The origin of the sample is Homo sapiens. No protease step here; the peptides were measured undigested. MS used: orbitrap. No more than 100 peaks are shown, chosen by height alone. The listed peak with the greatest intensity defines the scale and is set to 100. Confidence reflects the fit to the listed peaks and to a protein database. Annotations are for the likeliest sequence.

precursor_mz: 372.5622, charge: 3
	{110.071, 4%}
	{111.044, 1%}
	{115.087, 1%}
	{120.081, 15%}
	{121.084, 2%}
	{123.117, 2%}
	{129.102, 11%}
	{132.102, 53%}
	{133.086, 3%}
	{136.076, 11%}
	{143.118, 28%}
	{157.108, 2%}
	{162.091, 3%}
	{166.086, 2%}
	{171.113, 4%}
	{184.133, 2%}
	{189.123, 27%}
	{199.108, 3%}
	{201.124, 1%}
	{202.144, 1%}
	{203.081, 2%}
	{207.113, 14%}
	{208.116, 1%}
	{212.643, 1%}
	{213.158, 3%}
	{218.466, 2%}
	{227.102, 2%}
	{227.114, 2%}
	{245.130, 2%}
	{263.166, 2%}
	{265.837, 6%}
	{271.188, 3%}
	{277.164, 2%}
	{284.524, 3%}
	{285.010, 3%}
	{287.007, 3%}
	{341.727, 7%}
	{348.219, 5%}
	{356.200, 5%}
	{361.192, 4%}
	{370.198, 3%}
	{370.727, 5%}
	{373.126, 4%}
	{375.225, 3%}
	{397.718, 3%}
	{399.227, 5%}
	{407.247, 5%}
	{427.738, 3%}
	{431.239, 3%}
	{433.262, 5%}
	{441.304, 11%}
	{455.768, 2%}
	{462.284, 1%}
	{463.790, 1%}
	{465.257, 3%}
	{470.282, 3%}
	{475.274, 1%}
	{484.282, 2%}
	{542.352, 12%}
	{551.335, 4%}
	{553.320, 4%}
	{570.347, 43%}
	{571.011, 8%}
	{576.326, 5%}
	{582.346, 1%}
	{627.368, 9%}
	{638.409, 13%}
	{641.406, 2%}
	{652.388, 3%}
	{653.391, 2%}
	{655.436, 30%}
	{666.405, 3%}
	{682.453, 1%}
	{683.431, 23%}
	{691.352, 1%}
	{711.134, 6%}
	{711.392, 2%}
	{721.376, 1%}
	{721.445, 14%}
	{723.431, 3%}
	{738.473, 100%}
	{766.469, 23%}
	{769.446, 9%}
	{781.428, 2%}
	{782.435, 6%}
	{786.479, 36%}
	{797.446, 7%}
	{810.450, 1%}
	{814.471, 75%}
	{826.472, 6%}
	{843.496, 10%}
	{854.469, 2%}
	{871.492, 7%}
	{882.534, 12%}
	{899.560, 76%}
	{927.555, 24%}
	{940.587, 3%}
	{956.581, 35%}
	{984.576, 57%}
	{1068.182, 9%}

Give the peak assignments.
132.102 (y1 +L), 189.123 (y2 +G), 157.108 (b2 2+ +RR), 441.304 (b3 +K), 570.347 (b4 +E), 683.431 (b5 +I), 814.471 (b6 +M), 927.555 (b7 +L), 984.576 (b8 +G), 171.113 (y2-H2O), 212.643 (b3-NH3 2+), 553.320 (b4-NH3), 277.164 (b4-NH3 2+), 666.405 (b5-NH3), 797.446 (b6-NH3), 399.227 (b6-NH3 2+), 455.768 (b7-NH3 2+), 484.282 (b8-NH3 2+), 542.352 (a4), 655.436 (a5), 786.479 (a6), 899.560 (a7), 956.581 (a8)

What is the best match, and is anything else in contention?
RRKEIMLGL [almost certain]

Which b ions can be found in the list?
b2, b3, b4, b5, b6, b7 and b8.

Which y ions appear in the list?
y1 and y2.

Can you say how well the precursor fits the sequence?
Error +0.3 ppm vs. calculated m/z 372.5621.